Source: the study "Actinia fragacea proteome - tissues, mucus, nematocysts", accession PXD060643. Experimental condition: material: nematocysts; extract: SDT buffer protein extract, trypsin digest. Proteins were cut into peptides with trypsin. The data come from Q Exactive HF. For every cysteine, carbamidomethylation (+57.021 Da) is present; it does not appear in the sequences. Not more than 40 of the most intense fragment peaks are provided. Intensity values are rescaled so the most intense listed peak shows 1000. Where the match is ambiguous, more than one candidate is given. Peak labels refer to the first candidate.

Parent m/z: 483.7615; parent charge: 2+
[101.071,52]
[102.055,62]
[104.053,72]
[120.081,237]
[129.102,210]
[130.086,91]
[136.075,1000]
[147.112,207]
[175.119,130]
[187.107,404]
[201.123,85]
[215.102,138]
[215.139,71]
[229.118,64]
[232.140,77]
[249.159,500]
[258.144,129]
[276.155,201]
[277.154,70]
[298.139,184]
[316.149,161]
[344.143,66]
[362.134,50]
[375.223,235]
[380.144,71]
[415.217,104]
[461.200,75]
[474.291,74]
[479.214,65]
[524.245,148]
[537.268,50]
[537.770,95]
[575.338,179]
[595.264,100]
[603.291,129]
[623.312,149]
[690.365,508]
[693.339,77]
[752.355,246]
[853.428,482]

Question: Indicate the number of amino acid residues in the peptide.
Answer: It has 8 residues.

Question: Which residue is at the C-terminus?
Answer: Lysine (K).

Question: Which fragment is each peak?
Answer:
ion	m/z
y1 +K	147.112
y2 +E	276.155
y3 +V	375.223
y4 +V	474.291
y5 +T	575.338
y6 +D	690.365
y7 +Y	853.428
b2 +IY	277.154
y1-H2O	129.102
y1-NH3	130.086
y2-H2O	258.144
a2	249.159
int. TV	201.123
int. VE	229.118
int. DTV-H2O	298.139
int. DTV	316.149
int. YDT-H2O	362.134
int. YDT	380.144
int. DTVV	415.217
int. YDTV	479.214
immonium E	102.055
immonium Y	136.075

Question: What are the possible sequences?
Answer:
#1 IYDTVVEK (prob. 0.99)

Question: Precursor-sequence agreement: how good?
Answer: The theoretical value, m/z 483.7608, yields a relative error of +1.5 ppm.

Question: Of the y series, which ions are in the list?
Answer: y1, y2, y3, y4, y5, y6 and y7.

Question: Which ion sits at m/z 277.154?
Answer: The m/z 277.154 peak is b2, meaning the first 2 residues (IY), charge 1+.

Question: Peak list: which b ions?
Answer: b2.